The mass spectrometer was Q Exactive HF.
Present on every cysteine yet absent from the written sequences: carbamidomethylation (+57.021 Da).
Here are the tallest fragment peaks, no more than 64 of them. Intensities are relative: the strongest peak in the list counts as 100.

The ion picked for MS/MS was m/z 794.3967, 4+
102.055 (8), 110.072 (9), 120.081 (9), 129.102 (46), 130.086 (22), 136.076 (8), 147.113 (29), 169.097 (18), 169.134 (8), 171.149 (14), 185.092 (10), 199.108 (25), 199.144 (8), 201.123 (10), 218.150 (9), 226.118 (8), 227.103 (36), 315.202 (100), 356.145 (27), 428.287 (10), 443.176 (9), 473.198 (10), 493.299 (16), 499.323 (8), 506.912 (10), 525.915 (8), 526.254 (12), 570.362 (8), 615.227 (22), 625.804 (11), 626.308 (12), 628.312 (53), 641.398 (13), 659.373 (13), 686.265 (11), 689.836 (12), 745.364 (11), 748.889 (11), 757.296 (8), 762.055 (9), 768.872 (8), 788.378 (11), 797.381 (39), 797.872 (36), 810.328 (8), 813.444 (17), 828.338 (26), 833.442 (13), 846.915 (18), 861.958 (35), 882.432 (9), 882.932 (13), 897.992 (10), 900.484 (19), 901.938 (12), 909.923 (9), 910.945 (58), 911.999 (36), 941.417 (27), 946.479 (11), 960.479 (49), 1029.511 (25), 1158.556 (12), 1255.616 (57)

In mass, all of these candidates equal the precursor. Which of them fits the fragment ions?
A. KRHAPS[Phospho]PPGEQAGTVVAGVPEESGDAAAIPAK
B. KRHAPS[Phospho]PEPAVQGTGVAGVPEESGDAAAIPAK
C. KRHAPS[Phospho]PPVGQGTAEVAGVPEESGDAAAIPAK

Select B (KRHAPS[Phospho]PEPAVQGTGVAGVPEESGDAAAIPAK). The b and y ion matches total 19 for A, 22 for B and 19 for C.

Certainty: 99%
Fragment matches:
* 102.055 = Imm-E
* 110.072 = Imm-H
* 129.102 = y1-H2O
* 130.086 = y1-NH3
* 147.113 = y1
* 169.097 = internal AP
* 199.108 = internal PE-CO
* 201.123 = y2-NH3
* 218.150 = y2
* 227.103 = internal PE
* 315.202 = y3
* 356.145 = internal PEE
* 428.287 = y4
* 443.176 = internal PEES
* 493.299 = b4
* 499.323 = y5
* 570.362 = y6
* 615.227 = internal PEESGD
* 625.804 = b11++
* 626.308 = b11++ isotope
* 628.312 = y13++
* 641.398 = y7
* 659.373 = b6-H3PO4
* 689.836 = b12++
* 768.872 = b14++
* 788.378 = b15-H2O++
* 797.381 = b15++
* 797.872 = b15++ isotope
* 813.444 = y9
* 833.442 = b17-H3PO4++
* 846.915 = b16++
* 861.958 = b18-H3PO4++
* 882.432 = b17++
* 882.932 = b17++ isotope
* 900.484 = y10
* 901.938 = b18-H2O++
* 910.945 = b18++
* 960.479 = b19++
* 1029.511 = y11
* 1158.556 = y12
* 1255.616 = y13